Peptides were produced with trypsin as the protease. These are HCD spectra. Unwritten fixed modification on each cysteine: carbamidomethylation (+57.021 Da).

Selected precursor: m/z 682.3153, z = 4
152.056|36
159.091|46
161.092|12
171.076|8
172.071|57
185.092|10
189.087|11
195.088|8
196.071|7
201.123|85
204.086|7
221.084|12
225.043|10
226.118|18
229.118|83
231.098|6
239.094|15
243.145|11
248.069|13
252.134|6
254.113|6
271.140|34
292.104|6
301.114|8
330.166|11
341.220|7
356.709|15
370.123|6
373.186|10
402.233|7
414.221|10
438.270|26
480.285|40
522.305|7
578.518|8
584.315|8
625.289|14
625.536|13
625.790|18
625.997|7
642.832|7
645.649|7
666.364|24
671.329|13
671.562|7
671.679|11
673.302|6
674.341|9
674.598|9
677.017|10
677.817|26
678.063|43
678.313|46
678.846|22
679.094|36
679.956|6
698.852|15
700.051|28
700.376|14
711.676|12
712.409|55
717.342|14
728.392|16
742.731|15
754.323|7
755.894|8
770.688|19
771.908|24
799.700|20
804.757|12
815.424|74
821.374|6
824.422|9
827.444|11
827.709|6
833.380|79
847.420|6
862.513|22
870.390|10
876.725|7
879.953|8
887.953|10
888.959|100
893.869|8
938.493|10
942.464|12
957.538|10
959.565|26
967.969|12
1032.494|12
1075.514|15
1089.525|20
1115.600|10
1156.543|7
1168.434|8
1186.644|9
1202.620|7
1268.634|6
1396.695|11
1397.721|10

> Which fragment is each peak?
{"a2+": 201.123, "b2+": 229.118, "b3+": 330.166, "y7++": 356.709, "y4+": 402.233, "y8++": 414.221, "y23++++": 625.289, "y23++++ isotope": 625.536, "y23++++ 2nd isotope": 625.790, "y18+++": 645.649, "parent-H2O++++": 677.817, "parent-NH3++++": 678.063, "parent-NH3++++ isotope": 678.313, "y13++": 698.852, "y7+": 712.409, "y20+++": 717.342, "y21+++": 770.688, "y22+++": 799.700, "y8+": 827.444, "y23+++": 833.380, "y17++": 887.953, "y9+": 942.464, "y18++": 967.969, "y20++": 1075.514, "y10+": 1089.525, "y11+": 1202.620, "y13+": 1396.695}

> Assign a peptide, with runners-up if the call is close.
VETSCSQCGAHLGHIFDDGPRPTGK
Confidence: 99%